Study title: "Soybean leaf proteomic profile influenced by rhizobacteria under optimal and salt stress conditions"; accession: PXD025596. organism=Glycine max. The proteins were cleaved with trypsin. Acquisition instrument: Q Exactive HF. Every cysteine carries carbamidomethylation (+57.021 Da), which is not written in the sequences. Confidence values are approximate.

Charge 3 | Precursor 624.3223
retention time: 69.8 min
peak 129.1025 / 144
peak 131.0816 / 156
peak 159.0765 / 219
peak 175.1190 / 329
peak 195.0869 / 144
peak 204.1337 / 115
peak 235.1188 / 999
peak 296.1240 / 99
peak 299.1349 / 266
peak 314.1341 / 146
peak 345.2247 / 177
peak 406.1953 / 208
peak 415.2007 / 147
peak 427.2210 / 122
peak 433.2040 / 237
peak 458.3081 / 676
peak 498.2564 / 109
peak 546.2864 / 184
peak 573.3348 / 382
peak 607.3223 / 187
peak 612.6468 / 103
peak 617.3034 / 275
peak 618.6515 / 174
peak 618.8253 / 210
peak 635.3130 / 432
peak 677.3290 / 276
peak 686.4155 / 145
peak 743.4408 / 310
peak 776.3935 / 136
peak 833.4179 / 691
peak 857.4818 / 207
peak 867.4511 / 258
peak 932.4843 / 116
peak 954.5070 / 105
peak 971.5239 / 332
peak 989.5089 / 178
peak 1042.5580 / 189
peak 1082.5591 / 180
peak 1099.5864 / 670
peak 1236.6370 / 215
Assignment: HPSELAHGANNGLDIAVR, high, 99%
PTMs: none
Precursor error: +0.3 ppm
Share of listed intensity explained: 74%
Bond coverage: 13 of 17
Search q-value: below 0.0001
Identified fragments:
y1: 175.12
int HG: 195.09
b2: 235.12
int PSE-H2O: 296.12
int PSE: 314.13
y3: 345.22
b8-H2O++: 406.20
b8++: 415.20
int PSEL: 427.22
y4: 458.31
int PSELA: 498.26
y16+++: 546.29
y5: 573.33
a6: 607.32
b6-H2O: 617.30
precursor-NH3+++: 618.65
y12++: 618.83
b6: 635.31
y6: 686.42
y7: 743.44
y8: 857.48
y17++: 867.45
y9-NH3: 954.51
y9: 971.52
y10: 1042.56
y11-NH3: 1082.56
y11: 1099.59
y12: 1236.64